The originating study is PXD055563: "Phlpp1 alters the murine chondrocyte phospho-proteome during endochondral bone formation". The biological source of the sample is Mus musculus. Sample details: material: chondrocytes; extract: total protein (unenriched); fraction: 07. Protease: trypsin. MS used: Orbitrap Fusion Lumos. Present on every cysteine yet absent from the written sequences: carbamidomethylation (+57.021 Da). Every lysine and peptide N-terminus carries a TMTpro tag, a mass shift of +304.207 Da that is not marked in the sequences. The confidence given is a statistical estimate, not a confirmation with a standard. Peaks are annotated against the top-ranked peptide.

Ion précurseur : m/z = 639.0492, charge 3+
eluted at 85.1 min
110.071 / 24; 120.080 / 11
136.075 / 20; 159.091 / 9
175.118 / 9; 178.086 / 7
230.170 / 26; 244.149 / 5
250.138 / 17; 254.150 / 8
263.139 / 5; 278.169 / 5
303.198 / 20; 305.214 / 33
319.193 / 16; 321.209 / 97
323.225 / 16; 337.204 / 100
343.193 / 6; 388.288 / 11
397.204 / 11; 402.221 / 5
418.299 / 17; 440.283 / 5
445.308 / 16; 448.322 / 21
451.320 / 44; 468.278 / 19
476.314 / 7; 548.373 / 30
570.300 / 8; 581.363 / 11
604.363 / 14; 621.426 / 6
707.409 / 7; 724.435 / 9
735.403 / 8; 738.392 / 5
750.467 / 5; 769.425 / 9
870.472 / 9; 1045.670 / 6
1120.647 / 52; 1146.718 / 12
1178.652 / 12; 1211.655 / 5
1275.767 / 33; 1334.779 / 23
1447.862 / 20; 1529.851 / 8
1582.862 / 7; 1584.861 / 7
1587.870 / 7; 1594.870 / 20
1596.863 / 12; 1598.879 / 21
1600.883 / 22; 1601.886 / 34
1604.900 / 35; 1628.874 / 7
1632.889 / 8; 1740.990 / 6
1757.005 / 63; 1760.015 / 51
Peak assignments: 451.320 -> y1+ +K, 548.373 -> y2+ +P, 1045.670 -> y6+, 1146.718 -> y7+ +T, 1334.779 -> y9+ +GM, 1447.862 -> y10+ +L, 724.435 -> y10++, 468.278 -> b1+ +Y, 581.363 -> b2+ +L, 769.425 -> b4+ +GM, 870.472 -> b5+ +T, 440.283 -> a1+, 136.075 -> immonium Y, 305.214 -> whole tag
Peptide candidates: {"YLGMTLVERPK": 0.99}
Modified residues: only the fixed ones
Chemical formula: C75[13C]14H149N17[15N]4O22S
Precursor error: -0.0 ppm
Bond coverage: 6 of 10
Protein's organism: Mus musculus